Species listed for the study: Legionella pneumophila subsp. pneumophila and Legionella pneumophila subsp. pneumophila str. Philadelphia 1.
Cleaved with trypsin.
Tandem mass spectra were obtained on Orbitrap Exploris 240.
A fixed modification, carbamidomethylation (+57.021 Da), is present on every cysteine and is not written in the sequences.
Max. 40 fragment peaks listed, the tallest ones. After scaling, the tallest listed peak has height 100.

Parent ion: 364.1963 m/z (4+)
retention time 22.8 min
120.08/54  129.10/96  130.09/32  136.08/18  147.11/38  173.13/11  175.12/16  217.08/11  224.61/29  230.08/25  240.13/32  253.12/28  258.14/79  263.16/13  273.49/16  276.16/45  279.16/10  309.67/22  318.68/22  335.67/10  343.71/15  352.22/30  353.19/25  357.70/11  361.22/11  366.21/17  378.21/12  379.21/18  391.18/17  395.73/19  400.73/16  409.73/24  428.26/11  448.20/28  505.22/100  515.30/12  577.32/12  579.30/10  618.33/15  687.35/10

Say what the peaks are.
505.22 [y5], 129.10 [y1-18], 258.14 [b2], 276.16 [y2], 147.11 [y1], 240.13 [b2-18], 130.09 [y1-17], 224.61 [y4^2], 448.20 [y4], 253.12 [y5^2], 230.08 [internal GGD], 409.73 [b7-18^2], 309.67 [b5-18^2], 318.68 [b5^2], 379.21 [internal IHQ], 391.18 [y3], 366.21 [b6-18^2], 618.33 [b5-18]

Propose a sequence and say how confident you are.
EKIHQISLGGDEK [near certain]

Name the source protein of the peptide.
Propionyl CoA carboxylase beta subunit (lpg1827, Q5ZUH1, Legionella pneumophila), residues 31 to 43.

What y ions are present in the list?
y1, y2, y3, y4 and y5.

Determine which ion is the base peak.
The peak at m/z 505.22 is assigned to y5, which represents the last 5 residues (GGDEK), charge 1+.

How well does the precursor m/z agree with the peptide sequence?
That is an error of -0.8 ppm, since the calculated m/z is 364.1966.